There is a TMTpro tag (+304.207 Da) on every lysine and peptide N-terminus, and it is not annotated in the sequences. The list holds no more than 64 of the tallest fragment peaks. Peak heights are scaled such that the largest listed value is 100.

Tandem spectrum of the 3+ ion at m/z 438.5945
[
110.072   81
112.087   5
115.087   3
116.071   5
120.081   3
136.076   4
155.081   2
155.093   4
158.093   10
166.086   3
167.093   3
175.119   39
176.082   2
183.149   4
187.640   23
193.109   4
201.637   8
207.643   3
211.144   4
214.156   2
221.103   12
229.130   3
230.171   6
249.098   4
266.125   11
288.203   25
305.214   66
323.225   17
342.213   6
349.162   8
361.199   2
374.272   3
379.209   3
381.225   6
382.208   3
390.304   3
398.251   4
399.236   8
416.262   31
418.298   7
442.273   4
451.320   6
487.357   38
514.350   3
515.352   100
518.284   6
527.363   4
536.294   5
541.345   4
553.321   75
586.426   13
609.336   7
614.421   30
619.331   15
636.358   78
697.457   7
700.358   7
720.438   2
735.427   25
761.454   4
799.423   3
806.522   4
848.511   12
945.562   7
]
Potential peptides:
#1 PLVM(ox)HQLR | 99%
Formula: C52[13C]7H101N15[15N]2O14S
Intensity explained: 76%
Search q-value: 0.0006
Cleavage: one end was not made by the enzyme
Order not shown by the fragments: P1-L2
Fragment ions: 110.072 imm H, 112.087 imm R-NH3, 158.093 y1-NH3, 175.119 y1, 266.125 internal HQ, 288.203 y2, 305.214 whole tag, 374.272 a1, 379.209 internal HQL, 398.251 y3-H2O, 399.236 y3-NH3, 416.262 y3, 487.357 a2, 515.352 b2, 536.294 y4-NH3, 553.321 y4, 586.426 a3, 614.421 b3, 636.358 y5-CH4SO, 697.457 b4-CH4SO, 700.358 y5, 735.427 y6-CH4SO, 761.454 b4, 799.423 y6, 848.511 y7-CH4SO

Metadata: The sample comes from Homo sapiens. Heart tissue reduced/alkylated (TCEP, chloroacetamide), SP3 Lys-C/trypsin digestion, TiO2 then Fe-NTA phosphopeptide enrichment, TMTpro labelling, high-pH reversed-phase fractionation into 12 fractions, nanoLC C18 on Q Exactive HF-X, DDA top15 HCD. enzyme=trypsin. Which instrument? Q Exactive HF-X. Charge deconvolution was applied to those fragments whose charge was readable.